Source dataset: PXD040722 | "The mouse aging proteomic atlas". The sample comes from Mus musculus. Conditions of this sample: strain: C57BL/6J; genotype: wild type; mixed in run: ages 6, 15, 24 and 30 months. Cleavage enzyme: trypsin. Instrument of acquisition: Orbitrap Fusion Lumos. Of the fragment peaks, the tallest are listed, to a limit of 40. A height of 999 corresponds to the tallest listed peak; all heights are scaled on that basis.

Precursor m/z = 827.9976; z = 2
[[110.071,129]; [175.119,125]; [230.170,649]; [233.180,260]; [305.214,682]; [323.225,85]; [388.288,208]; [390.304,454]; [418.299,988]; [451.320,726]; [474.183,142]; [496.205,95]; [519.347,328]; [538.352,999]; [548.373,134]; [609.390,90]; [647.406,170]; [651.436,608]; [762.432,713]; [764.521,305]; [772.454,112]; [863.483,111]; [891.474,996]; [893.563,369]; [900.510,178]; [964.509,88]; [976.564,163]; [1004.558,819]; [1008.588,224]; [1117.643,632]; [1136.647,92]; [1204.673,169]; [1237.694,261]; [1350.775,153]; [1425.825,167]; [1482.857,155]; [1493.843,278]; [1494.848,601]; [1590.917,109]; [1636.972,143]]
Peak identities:
451.320: y1 +K(tmtpro)
538.352: y2 +S
651.436: y3 +I
764.521: y4 +I
893.563: y5 +E
1008.588: y6 +D
1136.647: y7 +Q
1237.694: y8 +T
418.299: b1 +(tmtpro)-L
519.347: b2 +T
647.406: b3 +Q
762.432: b4 +D
891.474: b5 +E
1004.558: b6 +I
1117.643: b7 +I
1204.673: b8 +S
390.304: a1
863.483: a5
976.564: a6
474.183: int TQDE
305.214: intact tag
Ranked matches:
  (tmtpro)-LTQDEIISK(tmtpro) (0.99)
Modified residues: a TMTpro tag on the N-terminus and a TMTpro tag on K9 | Elemental formula: C61[13C]14H129N13[15N]4O23 | Calculated mass: 1653.9798 Da | Error: +0.5 ppm | Intensity explained: 73% | Cleavages seen: 8 of 8 | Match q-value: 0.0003 | Observed mass: 1653.981 Da